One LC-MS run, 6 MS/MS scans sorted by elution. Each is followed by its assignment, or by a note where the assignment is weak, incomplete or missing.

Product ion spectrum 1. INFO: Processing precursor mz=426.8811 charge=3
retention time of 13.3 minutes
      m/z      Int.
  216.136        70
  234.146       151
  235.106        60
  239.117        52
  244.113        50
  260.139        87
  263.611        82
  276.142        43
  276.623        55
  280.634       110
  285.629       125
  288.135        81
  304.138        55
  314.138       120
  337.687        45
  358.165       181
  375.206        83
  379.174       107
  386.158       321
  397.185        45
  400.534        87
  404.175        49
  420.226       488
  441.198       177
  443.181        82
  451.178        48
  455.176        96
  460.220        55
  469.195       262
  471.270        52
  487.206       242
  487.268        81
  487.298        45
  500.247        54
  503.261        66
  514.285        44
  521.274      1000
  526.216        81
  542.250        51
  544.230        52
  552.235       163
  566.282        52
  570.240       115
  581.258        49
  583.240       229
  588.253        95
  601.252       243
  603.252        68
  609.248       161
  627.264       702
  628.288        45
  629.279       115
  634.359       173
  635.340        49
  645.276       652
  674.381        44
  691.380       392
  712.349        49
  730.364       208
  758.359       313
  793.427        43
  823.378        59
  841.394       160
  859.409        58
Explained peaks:
* 216.136 = y2-H2O
* 234.146 = y2
* 260.139 = internal TW-CO
* 285.629 = b5-H2O++
* 288.135 = internal TW
* 314.138 = b6-H2O++
* 358.165 = a3
* 386.158 = b3
* 397.185 = internal HTTG
* 420.226 = y3
* 469.195 = b4-H2O
* 487.206 = b4
* 503.261 = y4-H2O
* 521.274 = y4
* 570.240 = b5-H2O
* 588.253 = b5
* 627.264 = b6-H2O
* 634.359 = y5
* 645.276 = b6
* 691.380 = y6
* 730.364 = a7
* 758.359 = b7
* 841.394 = b8-H2O
* 859.409 = b8
Ranking:
- (pyro)-EHHTTGLTWSK	75%

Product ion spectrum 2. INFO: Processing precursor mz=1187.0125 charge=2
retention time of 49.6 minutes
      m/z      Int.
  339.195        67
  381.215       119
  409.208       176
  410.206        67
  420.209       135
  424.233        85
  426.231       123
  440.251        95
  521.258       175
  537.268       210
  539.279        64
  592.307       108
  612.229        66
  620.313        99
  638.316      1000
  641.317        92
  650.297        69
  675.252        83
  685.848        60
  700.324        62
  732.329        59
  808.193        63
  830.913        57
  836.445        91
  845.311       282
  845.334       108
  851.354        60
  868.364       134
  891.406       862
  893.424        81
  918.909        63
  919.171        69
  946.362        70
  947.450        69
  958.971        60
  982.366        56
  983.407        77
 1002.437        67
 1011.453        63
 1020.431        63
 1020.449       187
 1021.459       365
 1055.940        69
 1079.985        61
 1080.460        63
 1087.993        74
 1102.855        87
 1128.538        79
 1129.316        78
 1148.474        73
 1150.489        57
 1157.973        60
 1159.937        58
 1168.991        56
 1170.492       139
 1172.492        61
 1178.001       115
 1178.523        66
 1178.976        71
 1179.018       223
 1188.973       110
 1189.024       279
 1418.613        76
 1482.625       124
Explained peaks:
* 381.215 = a4
* 409.208 = b4
* 420.209 = y4
* 440.251 = internal PLQT
* 521.258 = y5
* 537.268 = b5
* 638.316 = b6
* 650.297 = y6
* 868.364 = y17++
* 891.406 = y9
* 947.450 = b9-H2O
* 1002.437 = y10-H2O
* 1020.449 = y10
* 1087.993 = y21++
* 1178.001 = parent-H2O++
* 1482.625 = b14
Ranking:
- (pyro)-ESPLQTPTEDGSEEPGSETSDAK	40%

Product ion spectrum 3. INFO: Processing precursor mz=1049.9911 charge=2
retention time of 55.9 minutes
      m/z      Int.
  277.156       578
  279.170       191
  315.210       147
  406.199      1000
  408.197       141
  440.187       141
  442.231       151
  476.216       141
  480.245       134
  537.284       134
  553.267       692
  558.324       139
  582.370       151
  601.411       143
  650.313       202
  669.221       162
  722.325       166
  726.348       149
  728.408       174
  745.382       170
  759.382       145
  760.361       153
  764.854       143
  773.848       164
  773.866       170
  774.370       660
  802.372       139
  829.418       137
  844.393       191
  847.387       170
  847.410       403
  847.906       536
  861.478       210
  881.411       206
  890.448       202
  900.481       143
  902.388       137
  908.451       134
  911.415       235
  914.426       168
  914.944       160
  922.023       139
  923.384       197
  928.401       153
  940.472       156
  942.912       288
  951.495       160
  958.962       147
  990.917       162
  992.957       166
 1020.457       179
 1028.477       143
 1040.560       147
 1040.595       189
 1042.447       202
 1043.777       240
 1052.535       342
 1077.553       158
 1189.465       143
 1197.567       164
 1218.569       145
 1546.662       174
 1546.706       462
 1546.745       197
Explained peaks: no ion series assigned
Ranking: unassigned

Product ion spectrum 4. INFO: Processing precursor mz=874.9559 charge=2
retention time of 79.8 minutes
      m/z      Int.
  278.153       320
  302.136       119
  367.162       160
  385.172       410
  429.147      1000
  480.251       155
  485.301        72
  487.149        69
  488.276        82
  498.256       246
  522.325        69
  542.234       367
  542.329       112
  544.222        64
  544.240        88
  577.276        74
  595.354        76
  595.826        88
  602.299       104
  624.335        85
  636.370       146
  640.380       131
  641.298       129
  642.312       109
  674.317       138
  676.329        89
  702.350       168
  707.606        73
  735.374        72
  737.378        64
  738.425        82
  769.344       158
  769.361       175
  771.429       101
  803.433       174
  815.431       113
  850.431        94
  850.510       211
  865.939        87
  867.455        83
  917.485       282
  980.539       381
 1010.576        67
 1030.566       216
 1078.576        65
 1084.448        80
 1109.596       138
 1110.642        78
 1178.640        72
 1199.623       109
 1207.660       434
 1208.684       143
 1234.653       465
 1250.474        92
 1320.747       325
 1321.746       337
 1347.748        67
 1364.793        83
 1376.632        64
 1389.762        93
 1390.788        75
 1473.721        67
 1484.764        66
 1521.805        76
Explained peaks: no ion series assigned
Ranking: unassigned

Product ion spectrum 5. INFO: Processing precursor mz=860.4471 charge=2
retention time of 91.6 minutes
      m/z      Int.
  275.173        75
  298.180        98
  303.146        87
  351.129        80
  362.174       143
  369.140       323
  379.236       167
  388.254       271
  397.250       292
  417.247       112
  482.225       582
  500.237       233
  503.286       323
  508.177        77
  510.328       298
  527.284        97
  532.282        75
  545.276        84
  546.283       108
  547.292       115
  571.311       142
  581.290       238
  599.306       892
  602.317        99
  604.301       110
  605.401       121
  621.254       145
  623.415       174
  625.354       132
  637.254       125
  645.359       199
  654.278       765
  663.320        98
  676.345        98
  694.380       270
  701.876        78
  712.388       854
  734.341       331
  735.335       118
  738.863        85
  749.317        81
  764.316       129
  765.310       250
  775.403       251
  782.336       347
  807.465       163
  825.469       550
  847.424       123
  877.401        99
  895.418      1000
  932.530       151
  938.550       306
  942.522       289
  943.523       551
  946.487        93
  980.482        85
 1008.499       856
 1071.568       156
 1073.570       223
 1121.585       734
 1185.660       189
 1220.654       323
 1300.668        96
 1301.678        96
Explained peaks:
* 275.173 = y2
* 369.140 = b4-H2O
* 388.254 = y3
* 482.225 = b5-H2O
* 500.237 = b5
* 503.286 = y4
* 510.328 = internal PSIVL
* 571.311 = a6
* 581.290 = b6-H2O
* 599.306 = b6
* 602.317 = y10-NH3++
* 623.415 = internal PSIVLL
* 637.254 = y5-NH3
* 654.278 = y5
* 694.380 = b7-H2O
* 701.876 = y12-H2O++
* 712.388 = b7
* 764.316 = y6-H2O
* 765.310 = y6-NH3
* 782.336 = y6
* 807.465 = b8-H2O
* 825.469 = b8
* 877.401 = y7-H2O
* 895.418 = y7
* 938.550 = b9
* 1008.499 = y8
* 1121.585 = y9
* 1220.654 = y10
Ranking:
- SDPSIVLLLQC(triox)DIQK	90%

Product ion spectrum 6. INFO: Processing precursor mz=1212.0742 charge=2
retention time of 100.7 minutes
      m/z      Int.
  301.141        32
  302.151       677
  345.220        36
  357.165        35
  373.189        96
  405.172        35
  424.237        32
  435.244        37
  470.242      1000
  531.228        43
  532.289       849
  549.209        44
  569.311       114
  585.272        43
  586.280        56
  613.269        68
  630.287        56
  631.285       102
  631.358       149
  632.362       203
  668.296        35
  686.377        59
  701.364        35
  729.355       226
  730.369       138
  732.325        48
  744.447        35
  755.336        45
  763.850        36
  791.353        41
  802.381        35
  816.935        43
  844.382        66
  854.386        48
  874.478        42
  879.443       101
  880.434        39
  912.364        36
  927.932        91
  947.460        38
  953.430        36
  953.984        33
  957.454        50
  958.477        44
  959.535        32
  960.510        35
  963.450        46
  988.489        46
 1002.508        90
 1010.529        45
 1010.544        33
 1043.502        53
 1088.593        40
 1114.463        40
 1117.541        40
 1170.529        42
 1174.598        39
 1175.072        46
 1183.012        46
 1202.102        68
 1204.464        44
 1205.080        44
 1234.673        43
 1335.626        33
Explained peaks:
* 302.151 = y2
* 373.189 = y3
* 470.242 = y4
* 569.311 = y5
* 879.443 = y7
* 1002.508 = b10
* 1117.541 = b11
Ranking:
- IVSSASTDLQDYTYYFVPAPW	90%

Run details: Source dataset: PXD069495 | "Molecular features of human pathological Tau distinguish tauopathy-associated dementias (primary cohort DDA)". This sample is of Homo sapiens origin. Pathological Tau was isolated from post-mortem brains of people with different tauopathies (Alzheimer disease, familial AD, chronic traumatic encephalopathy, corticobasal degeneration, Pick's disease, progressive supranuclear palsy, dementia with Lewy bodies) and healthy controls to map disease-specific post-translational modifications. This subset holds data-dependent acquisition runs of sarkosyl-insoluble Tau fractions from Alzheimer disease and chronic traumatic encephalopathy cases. Sample conditions: material: cerebral cortex; clinical group: chronic traumatic encephalopathy; extract: sarkosyl-insoluble fraction. Protein digestion was performed with trypsin. Spectra were acquired on timsTOF Pro.